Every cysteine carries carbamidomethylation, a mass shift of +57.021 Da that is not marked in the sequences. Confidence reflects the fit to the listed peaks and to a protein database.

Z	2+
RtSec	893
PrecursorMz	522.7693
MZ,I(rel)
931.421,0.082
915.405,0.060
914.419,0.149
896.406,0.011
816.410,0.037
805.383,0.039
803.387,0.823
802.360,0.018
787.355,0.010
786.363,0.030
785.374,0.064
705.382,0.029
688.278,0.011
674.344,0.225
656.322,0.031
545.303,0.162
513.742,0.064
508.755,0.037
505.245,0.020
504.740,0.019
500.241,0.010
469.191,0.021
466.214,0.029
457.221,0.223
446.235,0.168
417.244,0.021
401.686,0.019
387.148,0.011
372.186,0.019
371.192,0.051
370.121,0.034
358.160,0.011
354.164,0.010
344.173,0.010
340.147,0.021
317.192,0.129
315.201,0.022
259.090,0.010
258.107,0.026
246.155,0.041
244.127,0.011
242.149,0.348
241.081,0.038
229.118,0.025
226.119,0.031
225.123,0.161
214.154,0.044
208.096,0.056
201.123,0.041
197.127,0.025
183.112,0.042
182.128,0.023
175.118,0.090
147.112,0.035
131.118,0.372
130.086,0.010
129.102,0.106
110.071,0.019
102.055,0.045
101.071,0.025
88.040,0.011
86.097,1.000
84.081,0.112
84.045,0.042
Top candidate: LQEEVEAAR
Estimated probability: 99%
Modified residues: none
Chemical formula: C43H73N13O17
Monoisotopic mass: 1043.5247 Da
Error: -0.7 ppm
Matched intensity: 73%
Bonds covered: 7 of 8
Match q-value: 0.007
Measured neutral mass: 1043.524 Da
Order taken from the database: L1-Q2
Assignments: immonium L/I 86.097 | y7 803.387 | b2 242.149 | y6 674.344 | y8-H2O^2 457.221 | y4 446.235 | y5 545.303 | b2-NH3 225.123 | y8-NH3 914.419 | y3 317.192 | y1 175.118 | y7-H2O 785.374 | b3 371.192 | immonium E 102.055 | a2 214.154 | immonium E-H2O 84.045 | internal EV-CO 201.123 | y2 246.155 | internal EE-H2O 241.081 | y7-NH3 786.363 | internal QE 258.107 | immonium Q 101.071 | internal EV 229.118 | internal EEV-H2O 340.147 | internal QEE 387.148 | internal EEV 358.160 | internal EE 259.090 | b3-NH3 354.164

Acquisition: The enzyme used for digestion was trypsin. Run on Q Exactive Plus.